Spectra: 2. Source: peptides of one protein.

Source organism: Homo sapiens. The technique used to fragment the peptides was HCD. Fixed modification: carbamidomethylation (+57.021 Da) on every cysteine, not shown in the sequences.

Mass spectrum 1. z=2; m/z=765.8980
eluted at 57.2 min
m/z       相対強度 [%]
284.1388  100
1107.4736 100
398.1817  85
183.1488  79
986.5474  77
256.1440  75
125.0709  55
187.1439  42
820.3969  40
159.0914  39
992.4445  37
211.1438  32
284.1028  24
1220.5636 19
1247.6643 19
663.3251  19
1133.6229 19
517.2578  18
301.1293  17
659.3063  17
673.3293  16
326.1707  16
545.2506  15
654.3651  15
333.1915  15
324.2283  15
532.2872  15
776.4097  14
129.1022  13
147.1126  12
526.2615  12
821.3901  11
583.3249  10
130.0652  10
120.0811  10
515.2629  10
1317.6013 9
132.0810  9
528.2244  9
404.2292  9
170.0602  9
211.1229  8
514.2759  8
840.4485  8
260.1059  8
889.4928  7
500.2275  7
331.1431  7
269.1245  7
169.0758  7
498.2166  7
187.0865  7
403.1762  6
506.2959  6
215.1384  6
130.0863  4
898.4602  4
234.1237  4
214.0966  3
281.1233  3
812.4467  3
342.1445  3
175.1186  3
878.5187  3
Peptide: PWNFPLLMQAWK - 0.99
Fragment annotation: y1 +K (147.1126) | y2 +W (333.1915) | y3 +A (404.2292) | y4 +Q (532.2872) | y5 +M (663.3251) | y6 +L (776.4097) | y7 +L (889.4928) | y8 +P (986.5474) | y9 +F (1133.6229) | y10 +N (1247.6643) | b2 +PW (284.1388) | b3 +N (398.1817) | b4 +F (545.2506) | y1-H2O (129.1022) | y1-NH3 (130.0863) | y4-H2O (514.2759) | y4-NH3 (515.2629) | b4-NH3 (528.2244) | a2 (256.1440) | a4 (517.2578) | int PL-CO (183.1488) | int PL (211.1438) | int MQ (260.1059) | int WN (301.1293) | int PLL (324.2283) | int MQA (331.1431) | int PLLMQ (583.3249) | int PLLMQA (654.3651) | F immonium (120.0811) | W immonium (159.0914)

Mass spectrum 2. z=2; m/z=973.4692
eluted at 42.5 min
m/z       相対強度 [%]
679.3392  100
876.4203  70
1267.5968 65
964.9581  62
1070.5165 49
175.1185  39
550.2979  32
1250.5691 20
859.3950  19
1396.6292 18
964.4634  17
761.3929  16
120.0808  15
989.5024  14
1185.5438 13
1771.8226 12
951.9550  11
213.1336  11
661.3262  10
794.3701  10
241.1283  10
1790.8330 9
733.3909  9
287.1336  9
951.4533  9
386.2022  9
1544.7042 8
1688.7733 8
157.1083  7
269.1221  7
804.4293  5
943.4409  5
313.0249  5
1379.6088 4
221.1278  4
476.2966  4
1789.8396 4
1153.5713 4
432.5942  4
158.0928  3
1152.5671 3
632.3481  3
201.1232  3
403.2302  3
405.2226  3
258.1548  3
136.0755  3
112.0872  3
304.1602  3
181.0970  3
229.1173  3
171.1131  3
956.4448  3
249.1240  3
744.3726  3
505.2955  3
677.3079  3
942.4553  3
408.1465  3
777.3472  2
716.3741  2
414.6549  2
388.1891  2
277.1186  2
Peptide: RTFVQEDIYDEFVER - 0.99
Fragment annotation: y1 +R (175.1185) | y2 +E (304.1602) | y3 +V (403.2302) | y4 +F (550.2979) | y5 +E (679.3392) | y6 +D (794.3701) | y8 +IY (1070.5165) | y9 +D (1185.5438) | y13 (1688.7733) | y14 +T (1789.8396) | b2 +RT (258.1548) | b3 +F (405.2226) | b5 +VQ (632.3481) | b6 +E (761.3929) | b7 +D (876.4203) | b8 +I (989.5024) | b9 +Y (1152.5671) | b10 +D (1267.5968) | b11 +E (1396.6292) | b14 +FVE (1771.8226) | y1-H2O (157.1083) | y1-NH3 (158.0928) | y2-NH3 (287.1336) | y3-NH3 (386.2022) | y5-H2O (661.3262) | y6-NH3 (777.3472) | b2-NH3 (241.1283) | b6-NH3 (744.3726) | b7-NH3 (859.3950) | b10-NH3 (1250.5691) | b11-NH3 (1379.6088) | p-H2O^2 (964.4634) | p-NH3^2 (964.9581) | int DI-CO (201.1232) | int TF-CO (221.1278) | int DI (229.1173) | int TF (249.1240) | int EF (277.1186) | R-NH3 immonium (112.0872) | F immonium (120.0808) | Y immonium (136.0755) | b9+i (1153.5713)

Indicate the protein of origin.
Aldehyde dehydrogenase, mitochondrial (ALDH2, P05091).

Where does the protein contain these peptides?
PWNFPLLMQAWK (184-195), RTFVQEDIYDEFVER (324-338).

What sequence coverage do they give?
27/517 residues (5%).